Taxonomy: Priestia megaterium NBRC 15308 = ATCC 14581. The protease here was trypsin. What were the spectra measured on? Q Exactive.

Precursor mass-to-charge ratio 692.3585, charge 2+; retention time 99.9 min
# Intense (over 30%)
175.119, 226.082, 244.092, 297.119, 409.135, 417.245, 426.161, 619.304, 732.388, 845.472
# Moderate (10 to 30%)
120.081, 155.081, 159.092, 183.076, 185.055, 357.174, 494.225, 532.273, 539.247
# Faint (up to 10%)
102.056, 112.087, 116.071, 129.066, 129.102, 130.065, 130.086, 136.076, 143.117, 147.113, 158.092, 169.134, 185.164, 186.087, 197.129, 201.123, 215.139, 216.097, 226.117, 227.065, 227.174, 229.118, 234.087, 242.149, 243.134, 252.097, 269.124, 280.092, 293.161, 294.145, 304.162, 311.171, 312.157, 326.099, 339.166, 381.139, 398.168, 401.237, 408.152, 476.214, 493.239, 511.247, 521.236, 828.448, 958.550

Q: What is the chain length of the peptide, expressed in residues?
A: 12 amino acid residues.

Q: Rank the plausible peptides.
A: [-17.0265]-QANEILLSDLER
Certainty: very strong

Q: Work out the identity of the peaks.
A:
  426.161 b4+
  244.092 int. NE
  297.119 b3+
  845.472 y7+
  226.082 int. NE-H2O
  417.245 y3+
  732.388 y6+
  619.304 y5+
  175.119 y1+
  409.135 b4-NH3+
  183.076 b2+
  532.273 y4+
  539.247 b5+
  155.081 a2+
  357.174 int. NEI
  304.162 y2+
  398.168 a4+
  511.247 a5+
  339.166 int. NEI-H2O
  269.124 a3+
  408.152 b4-H2O+
  158.092 y1-NH3+
  958.550 y8+
  521.236 b5-H2O+
  201.123 int. LS
  215.139 int. EI-CO
  280.092 b3-NH3+
  229.118 int. DL
  227.174 int. IL
  216.097 int. NE-CO
  243.134 int. EI
  828.448 y7-NH3+
  186.087 int. AN
  102.056 immonium E
  112.087 immonium R-NH3